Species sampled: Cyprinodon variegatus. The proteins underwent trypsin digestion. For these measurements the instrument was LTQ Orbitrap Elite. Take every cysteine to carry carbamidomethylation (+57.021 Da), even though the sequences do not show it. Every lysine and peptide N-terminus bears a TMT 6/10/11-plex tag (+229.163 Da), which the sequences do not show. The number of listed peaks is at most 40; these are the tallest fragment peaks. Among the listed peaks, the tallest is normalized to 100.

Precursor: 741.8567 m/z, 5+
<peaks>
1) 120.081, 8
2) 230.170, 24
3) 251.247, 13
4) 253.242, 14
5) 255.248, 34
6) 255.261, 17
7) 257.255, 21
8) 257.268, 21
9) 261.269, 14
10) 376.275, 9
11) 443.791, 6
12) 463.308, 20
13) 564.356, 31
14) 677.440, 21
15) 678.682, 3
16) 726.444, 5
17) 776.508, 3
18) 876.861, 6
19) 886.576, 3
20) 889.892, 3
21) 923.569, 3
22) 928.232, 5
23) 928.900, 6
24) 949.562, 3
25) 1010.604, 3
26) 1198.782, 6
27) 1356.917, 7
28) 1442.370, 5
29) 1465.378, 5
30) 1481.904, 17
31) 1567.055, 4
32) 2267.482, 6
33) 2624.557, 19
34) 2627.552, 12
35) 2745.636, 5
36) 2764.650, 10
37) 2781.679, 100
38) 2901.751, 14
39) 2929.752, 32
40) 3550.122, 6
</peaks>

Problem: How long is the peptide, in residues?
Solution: 23 residues.

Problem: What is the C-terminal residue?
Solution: It is lysine (K).

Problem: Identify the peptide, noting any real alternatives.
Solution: IAKDIKPITEIKQTGNDFVITSK
Conf.: 99%

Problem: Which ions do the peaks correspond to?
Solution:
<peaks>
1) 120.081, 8 [immonium F]
2) 230.170, 24 [tag ion]
3) 251.247, 13 [?]
4) 253.242, 14 [?]
5) 255.248, 34 [?]
6) 255.261, 17 [?]
7) 257.255, 21 [?]
8) 257.268, 21 [?]
9) 261.269, 14 [?]
10) 376.275, 9 [y1]
11) 443.791, 6 [b4^2]
12) 463.308, 20 [y2]
13) 564.356, 31 [y3]
14) 677.440, 21 [y4]
15) 678.682, 3 [?]
16) 726.444, 5 [?]
17) 776.508, 3 [y5]
18) 876.861, 6 [?]
19) 886.576, 3 [b4]
20) 889.892, 3 [b16^3]
21) 923.569, 3 [y6]
22) 928.232, 5 [b17^3]
23) 928.900, 6 [?]
24) 949.562, 3 [?]
25) 1010.604, 3 [?]
26) 1198.782, 6 [?]
27) 1356.917, 7 [b6]
28) 1442.370, 5 [?]
29) 1465.378, 5 [b18^2]
30) 1481.904, 17 [?]
31) 1567.055, 4 [b8]
32) 2267.482, 6 [b12]
33) 2624.557, 19 [?]
34) 2627.552, 12 [?]
35) 2745.636, 5 [?]
36) 2764.650, 10 [b17-H2O]
37) 2781.679, 100 [?]
38) 2901.751, 14 [a18]
39) 2929.752, 32 [b18]
40) 3550.122, 6 [?]
</peaks>

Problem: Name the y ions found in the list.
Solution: y1, y2, y3, y4, y5 and y6.

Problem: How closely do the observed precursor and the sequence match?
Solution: Calculation gives m/z 741.8566, hence an error of +0.1 ppm.

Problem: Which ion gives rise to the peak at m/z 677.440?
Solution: Identity of m/z 677.440: y4 - the last 4 residues (ITSK), charge 1+.